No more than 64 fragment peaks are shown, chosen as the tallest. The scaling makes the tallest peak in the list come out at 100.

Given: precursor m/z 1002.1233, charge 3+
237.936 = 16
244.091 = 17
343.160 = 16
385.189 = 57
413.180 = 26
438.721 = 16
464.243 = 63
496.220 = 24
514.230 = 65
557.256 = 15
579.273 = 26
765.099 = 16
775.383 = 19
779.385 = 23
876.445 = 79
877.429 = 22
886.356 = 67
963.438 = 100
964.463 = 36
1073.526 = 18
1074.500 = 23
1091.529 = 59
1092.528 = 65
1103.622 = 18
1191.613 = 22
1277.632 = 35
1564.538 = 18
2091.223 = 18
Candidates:
1. C(pyrocam)LGVTENEVSYMDVFSVQSPTVDSTTR	speculative
Fragment annotation:
237.936 = 16 = n/a
244.091 = 17 = internal-EN
343.160 = 16 = internal-NEV
385.189 = 57 = a4
413.180 = 26 = b4
438.721 = 16 = y8^2
464.243 = 63 = y4
496.220 = 24 = b5-H2O
514.230 = 65 = b5
557.256 = 15 = n/a
579.273 = 26 = y5
765.099 = 16 = n/a
775.383 = 19 = n/a
779.385 = 23 = y7
876.445 = 79 = y8
877.429 = 22 = n/a
886.356 = 67 = b8
963.438 = 100 = n/a
964.463 = 36 = n/a
1073.526 = 18 = y10-H2O
1074.500 = 23 = y10-NH3
1091.529 = 59 = y10
1092.528 = 65 = y10 iso1
1103.622 = 18 = n/a
1191.613 = 22 = n/a
1277.632 = 35 = y12
1564.538 = 18 = n/a
2091.223 = 18 = n/a

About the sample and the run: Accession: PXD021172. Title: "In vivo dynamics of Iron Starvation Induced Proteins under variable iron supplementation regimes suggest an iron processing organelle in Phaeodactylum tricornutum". The sample was obtained from Phaeodactylum tricornutum. Recorded for this sample: material: cells. Peptides were produced with trypsin as the protease. The data come from Q Exactive Plus.